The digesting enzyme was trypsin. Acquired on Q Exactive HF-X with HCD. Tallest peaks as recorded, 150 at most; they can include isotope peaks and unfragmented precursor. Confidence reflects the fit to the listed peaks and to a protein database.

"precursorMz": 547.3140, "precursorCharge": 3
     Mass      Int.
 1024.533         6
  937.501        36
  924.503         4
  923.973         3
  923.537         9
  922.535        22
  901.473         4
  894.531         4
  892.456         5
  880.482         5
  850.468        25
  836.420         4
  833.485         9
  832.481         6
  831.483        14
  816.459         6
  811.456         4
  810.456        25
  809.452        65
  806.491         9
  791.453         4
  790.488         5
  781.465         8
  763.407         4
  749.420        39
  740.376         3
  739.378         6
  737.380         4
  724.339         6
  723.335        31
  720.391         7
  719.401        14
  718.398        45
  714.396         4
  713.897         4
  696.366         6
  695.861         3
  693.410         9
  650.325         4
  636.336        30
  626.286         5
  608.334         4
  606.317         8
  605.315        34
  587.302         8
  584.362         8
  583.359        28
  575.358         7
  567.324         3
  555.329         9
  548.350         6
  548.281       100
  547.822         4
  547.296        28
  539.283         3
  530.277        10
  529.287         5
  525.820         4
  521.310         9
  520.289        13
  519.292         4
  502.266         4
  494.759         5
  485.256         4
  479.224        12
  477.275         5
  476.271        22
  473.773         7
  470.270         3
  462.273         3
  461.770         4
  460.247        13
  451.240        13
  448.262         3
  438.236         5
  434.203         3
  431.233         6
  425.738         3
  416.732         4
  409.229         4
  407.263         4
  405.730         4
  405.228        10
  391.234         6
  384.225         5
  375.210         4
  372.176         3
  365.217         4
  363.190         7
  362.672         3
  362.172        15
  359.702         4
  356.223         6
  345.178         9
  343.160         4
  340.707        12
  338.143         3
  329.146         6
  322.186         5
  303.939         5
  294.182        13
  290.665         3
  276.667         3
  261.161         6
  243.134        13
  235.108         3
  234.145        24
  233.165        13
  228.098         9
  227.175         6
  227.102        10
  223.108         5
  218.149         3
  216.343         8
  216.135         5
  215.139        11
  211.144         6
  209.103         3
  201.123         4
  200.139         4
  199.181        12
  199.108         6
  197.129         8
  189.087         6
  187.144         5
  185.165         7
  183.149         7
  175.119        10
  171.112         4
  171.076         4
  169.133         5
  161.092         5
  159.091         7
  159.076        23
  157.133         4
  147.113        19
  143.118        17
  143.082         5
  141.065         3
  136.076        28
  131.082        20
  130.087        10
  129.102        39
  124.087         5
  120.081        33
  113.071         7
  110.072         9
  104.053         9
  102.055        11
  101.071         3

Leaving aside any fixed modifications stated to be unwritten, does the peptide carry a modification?
No.

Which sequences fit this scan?
ILRAEPEILELESK
Probability: 99%

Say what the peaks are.
102.055: immonium E | 129.102: y1-H2O | 130.087: y1-NH3 | 147.113: y1 | 199.181: a2 | 216.135: y2-H2O | 227.175: b2 | 234.145: y2 | 340.707: b6 2+ | 345.178: y3-H2O | 359.702: y6 2+ | 363.190: y3 | 372.176: int. ELE | 405.228: b7 2+ | 405.730: b7 2+ M+1 | 461.770: b8 2+ | 462.273: b8 2+ M+1 | 470.270: int. LRAE | 476.271: y4 | 477.275: y4 M+1 | 520.289: y9-H2O 2+ | 529.287: y9 2+ | 583.359: b5 | 584.362: b5 M+1 | 587.302: y5-H2O | 605.315: y5 | 606.317: y5 M+1 | 718.398: y6 | 719.401: y6 M+1 | 809.452: b7 | 810.456: b7 M+1 | 811.456: b7 M+2 | 831.483: y7 | 832.481: y7 M+1 | 922.535: b8 | 923.537: b8 M+1
Probably mixed in: ASSTLDNLFK [z=2] - 159.076: b2 | 294.182: y2 | 407.263: y3 | 521.310: y4 | 636.336: y5 | 749.420: y6 | 850.468: y7 | 937.501: y8 | 1024.533: y9